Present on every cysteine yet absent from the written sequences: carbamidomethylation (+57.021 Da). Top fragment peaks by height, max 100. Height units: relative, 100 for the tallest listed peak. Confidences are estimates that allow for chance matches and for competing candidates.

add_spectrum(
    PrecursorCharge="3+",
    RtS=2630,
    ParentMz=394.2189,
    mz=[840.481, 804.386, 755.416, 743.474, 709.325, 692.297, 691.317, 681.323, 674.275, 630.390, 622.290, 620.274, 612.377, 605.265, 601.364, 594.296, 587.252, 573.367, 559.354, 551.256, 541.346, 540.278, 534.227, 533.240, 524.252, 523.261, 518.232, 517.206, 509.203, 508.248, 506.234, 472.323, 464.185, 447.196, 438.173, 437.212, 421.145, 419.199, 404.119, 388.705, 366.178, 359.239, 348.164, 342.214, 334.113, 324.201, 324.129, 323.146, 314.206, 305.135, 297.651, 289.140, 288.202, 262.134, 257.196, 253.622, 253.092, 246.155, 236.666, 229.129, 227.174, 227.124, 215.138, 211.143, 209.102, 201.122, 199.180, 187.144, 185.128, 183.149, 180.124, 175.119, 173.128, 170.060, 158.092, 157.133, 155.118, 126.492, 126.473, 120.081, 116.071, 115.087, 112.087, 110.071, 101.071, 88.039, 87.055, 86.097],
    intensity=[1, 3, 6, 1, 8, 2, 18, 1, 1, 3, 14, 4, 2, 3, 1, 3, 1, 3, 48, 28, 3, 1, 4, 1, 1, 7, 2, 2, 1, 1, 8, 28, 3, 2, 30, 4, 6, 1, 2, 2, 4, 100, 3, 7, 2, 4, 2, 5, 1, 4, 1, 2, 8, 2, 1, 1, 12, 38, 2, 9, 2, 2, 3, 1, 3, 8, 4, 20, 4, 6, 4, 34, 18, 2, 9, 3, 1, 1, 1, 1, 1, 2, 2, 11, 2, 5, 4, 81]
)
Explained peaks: 359.239 y3, 86.097 L/I immonium, 559.354 y5, 246.155 y2, 175.119 y1, 438.173 b4, 551.256 b5, 472.323 y4, 691.317 b7-H2O, 173.128 internal-SL-CO, 622.290 b6, 253.092 internal-HD, 110.071 H immonium, 229.129 y2-NH3, 158.092 a2, 201.122 internal-SL, 709.325 b7, 523.261 a5, 342.214 y3-NH3, 421.145 b4-NH3, 323.146 b3, 88.039 D immonium, 180.124 y3++, 366.178 internal-HDL, 305.135 b3-H2O, 87.055 a1, 534.227 b5-NH3, 437.212 internal-AHDL, 199.180 internal-LL-CO, 185.128 internal-LA, 209.102 internal-AH, 630.390 y6, 605.265 b6-NH3, 594.296 a6, 541.346 y5-H2O, 157.133 internal-LA-CO, 236.666 y4++, 112.087 R-NH3 immonium, 227.174 internal-LL, 324.129 internal-AHD, 692.297 b7-NH3, 612.377 y6-H2O, 314.206 internal-SLL, 743.474 y7
Call: NAHDLASLLAR
Confidence: secure, 99%
Mods: none | Formula: C50H85N17O16 | Error: -1.0 ppm | Explained intensity: 84% | Bond coverage: 8 of 10 | Protein: Uncharacterized protein (SMACR_08088, A0A8S8ZSH8) | Species: Sordaria macrospora | Precursor neutral mass: 1179.635 Da | Residues the ladder does not order: N1-H3

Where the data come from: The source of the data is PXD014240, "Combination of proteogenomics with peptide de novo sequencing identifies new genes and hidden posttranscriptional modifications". The biological source of the sample is Sordaria macrospora. Protease used: trypsin.